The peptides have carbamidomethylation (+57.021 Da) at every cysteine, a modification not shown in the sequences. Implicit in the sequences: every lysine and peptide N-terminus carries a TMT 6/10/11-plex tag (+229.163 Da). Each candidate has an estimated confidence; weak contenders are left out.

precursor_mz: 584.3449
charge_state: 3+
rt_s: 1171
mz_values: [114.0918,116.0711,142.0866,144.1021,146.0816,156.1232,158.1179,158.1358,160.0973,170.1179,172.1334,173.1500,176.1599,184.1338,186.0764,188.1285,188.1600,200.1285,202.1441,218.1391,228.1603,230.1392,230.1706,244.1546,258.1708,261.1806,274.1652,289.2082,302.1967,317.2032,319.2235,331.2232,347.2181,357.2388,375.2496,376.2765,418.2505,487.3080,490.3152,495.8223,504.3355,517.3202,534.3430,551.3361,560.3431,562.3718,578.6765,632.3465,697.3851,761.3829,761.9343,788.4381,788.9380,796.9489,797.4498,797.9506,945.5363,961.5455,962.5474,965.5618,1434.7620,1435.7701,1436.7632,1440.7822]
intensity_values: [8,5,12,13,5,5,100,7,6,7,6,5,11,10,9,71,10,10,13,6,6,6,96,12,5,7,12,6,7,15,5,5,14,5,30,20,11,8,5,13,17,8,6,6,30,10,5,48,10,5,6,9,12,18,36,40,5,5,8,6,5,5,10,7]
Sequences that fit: {"STVDEKEQK": "secure, 99%"}
Modifications: only the fixed ones | Formula: C67[13C]12H134N15[15N]3O25 | Mass error: +2.7 ppm | Explained intensity: 32% | Bonds covered: 7 of 8 | Source protein: Dual specificity mitogen-activated protein kinase kinase 4 (Map2k4, P47809) | Protein positions: 133-141 | Taxon: Mus musculus | Measured neutral mass: 1750.013 Da | Order not shown by the fragments: K6-E7
Marked peaks: whole tag = 230.1706 | y2-NH3^2 = 244.1546 | a1 = 289.2082 | b1 = 317.2032 | y1 = 376.2765 | b2 = 418.2505 | y2-NH3 = 487.3080 | y4^2 = 495.8223 | y2 = 504.3355 | b3 = 517.3202 | y5-H2O^2 = 551.3361 | y5^2 = 560.3431 | b4 = 632.3465 | b5 = 761.3829

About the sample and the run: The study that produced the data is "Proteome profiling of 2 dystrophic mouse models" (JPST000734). The sample material stems from Mus musculus. Experimental condition: strain: C57BL/6 background; material: tibialis anterior muscle; health: mixed: healthy and Duchenne muscular dystrophy models; time: 80 weeks of age; multiplexed genotypes: wild type, mdx, mdx52 (3 mice each); fraction: IEF fraction 66. Digestion protease: trypsin. How were the spectra acquired? On Q Exactive, using HCD.